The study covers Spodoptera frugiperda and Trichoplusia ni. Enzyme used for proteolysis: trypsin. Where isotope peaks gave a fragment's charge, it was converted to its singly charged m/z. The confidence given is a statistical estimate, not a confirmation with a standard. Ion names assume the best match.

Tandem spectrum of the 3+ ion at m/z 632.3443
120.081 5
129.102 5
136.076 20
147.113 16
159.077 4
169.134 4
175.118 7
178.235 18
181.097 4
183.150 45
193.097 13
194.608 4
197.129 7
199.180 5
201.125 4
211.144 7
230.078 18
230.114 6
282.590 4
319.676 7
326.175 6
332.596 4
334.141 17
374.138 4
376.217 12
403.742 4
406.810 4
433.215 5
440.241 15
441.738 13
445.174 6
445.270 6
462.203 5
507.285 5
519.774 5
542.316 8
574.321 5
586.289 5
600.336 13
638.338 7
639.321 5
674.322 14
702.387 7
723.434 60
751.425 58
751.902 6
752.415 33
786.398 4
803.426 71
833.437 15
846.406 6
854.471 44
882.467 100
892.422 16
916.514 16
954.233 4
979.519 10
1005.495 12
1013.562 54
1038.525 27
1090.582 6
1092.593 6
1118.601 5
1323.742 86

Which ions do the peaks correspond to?
y1 = 147.113, y5 = 574.321, y6 = 702.387, y7 = 803.426, y8 = 916.514, y9 = 1013.562, y9(2+) = 507.285, b3 = 440.241, b5 = 638.338, b5(2+) = 319.676, b6 = 751.425, b6(2+) = 376.217, b7 = 882.467, b7(2+) = 441.738, b8 = 979.519, b9 = 1092.593, y1-18 = 129.102, y2-17 = 201.125, y7-17 = 786.398, a6 = 723.434, a7 = 854.471, internal-PI-28 = 183.150, internal-PI = 211.144, internal-TQ = 230.114

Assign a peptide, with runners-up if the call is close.
* PWRPTLMPITQENLAK 99%

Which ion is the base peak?
The ion b7 gives the peak at m/z 882.467; it corresponds to the first 7 residues (PWRPTLM), charge 1+.